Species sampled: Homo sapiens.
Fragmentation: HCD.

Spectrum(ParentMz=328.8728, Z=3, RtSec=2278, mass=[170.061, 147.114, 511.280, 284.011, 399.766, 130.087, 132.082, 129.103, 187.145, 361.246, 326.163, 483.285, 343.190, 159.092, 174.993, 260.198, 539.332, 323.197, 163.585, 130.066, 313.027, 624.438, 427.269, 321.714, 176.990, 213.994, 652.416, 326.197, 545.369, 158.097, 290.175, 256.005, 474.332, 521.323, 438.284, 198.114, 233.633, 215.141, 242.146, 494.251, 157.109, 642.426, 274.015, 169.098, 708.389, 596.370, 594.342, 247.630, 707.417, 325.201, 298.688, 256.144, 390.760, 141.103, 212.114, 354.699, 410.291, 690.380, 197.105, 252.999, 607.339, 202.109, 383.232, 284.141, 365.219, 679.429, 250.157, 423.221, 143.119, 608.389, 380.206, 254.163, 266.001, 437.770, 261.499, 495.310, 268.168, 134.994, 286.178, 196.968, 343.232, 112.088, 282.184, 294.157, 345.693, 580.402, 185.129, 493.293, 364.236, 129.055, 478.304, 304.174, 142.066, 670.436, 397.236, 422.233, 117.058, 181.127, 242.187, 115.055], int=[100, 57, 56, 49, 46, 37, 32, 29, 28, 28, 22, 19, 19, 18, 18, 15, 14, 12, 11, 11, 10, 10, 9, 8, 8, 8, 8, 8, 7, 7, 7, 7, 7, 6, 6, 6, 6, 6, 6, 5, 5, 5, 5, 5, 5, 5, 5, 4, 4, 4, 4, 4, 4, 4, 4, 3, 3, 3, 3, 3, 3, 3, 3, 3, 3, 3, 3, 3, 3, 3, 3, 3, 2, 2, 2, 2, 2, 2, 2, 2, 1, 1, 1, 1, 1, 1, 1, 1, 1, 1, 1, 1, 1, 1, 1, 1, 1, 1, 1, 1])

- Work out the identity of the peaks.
  147.114 y1, 260.198 y2, 361.246 y3, 181.127 y3^2, 474.332 y4, 545.369 y5, 642.426 y6, 321.714 y6^2, 399.766 y7^2, 343.190 b2, 511.280 b4, 256.144 b4^2, 129.103 y1-H2O, 130.087 y1-NH3, 242.187 y2-H2O, 343.232 y3-H2O, 390.760 y7-H2O^2, 326.163 b2-NH3, 163.585 b2-NH3^2, 422.233 b3-H2O, 423.221 b3-NH3, 212.114 b3-NH3^2, 494.251 b4-NH3, 247.630 b4-NH3^2, 607.339 b5-NH3, 304.174 b5-NH3^2, 708.389 b6-NH3, 354.699 b6-NH3^2, 483.285 a4, 323.197 parent-NH3^3, 141.103 int(PA-CO), 169.098 int(PA), 185.129 int(AI), 187.145 int(IT-CO), 215.141 int(IT), 254.163 int(RP), 268.168 int(AIT-H2O), 282.184 int(PAI), 286.178 int(AIT), 325.201 int(RPA), 383.232 int(PAIT), 438.284 int(RPAI), 112.088 imm. R-NH3, 159.092 imm. W

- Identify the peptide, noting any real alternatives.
  WRPAITIK
Certainty: high

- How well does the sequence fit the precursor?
  The theoretical m/z is 328.8712, which gives an error of +5.0 ppm.